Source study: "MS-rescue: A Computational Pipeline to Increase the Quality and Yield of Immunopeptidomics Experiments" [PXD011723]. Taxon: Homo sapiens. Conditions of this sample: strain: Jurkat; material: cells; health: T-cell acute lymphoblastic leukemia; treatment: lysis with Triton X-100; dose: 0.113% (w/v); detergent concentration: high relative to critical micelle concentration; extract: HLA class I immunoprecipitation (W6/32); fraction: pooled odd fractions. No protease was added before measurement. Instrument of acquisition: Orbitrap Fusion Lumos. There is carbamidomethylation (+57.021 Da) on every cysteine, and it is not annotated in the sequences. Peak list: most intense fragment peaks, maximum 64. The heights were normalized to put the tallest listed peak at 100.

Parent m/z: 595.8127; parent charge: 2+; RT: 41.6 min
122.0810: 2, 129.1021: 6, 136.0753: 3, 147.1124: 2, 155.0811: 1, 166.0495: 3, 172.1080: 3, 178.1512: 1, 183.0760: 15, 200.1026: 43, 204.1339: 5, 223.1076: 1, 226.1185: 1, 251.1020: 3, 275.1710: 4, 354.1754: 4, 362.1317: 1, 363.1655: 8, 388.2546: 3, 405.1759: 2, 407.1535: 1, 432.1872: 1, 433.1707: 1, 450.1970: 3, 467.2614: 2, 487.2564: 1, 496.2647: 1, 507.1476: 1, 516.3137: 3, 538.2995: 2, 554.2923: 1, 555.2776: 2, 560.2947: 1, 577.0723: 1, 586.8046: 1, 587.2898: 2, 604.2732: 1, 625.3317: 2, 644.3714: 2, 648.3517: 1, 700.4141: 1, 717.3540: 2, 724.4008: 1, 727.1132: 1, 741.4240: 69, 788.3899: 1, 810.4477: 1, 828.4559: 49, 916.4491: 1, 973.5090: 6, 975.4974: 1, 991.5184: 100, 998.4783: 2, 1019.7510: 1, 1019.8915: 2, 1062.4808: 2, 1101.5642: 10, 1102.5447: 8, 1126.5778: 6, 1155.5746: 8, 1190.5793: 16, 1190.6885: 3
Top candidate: AQYSPQQLAGK
How sure: 99%
Modifications: none
Bond coverage: 10 of 10
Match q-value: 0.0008
From protein: Hydroxymethylglutaryl-CoA synthase, cytoplasmic (HMGCS1, Q01581)
Identified fragments: 147.1124 y1+; 204.1339 y2+; 275.1710 y3+; 388.2546 y4+; 516.3137 y5+; 644.3714 y6+; 741.4240 y7+; 828.4559 y8+; 991.5184 y9+; 496.2647 y9++; 560.2947 y10++; 200.1026 b2+; 363.1655 b3+; 450.1970 b4+; 916.4491 b8+; 129.1021 y1-H2O+; 724.4008 y7-NH3+; 810.4477 y8-H2O+; 973.5090 y9-H2O+; 487.2564 y9-H2O++; 1101.5642 y10-H2O+; 1102.5447 y10-NH3+; 183.0760 b2-NH3+; 432.1872 b4-H2O+; 433.1707 b4-NH3+; 172.1080 a2+; 586.8046 p-H2O++; 223.1076 int YS-CO; 226.1185 int PQ; 251.1020 int YS; 354.1754 int PQQ; 467.2614 int PQQL; 538.2995 int PQQLA; 136.0753 immonium Y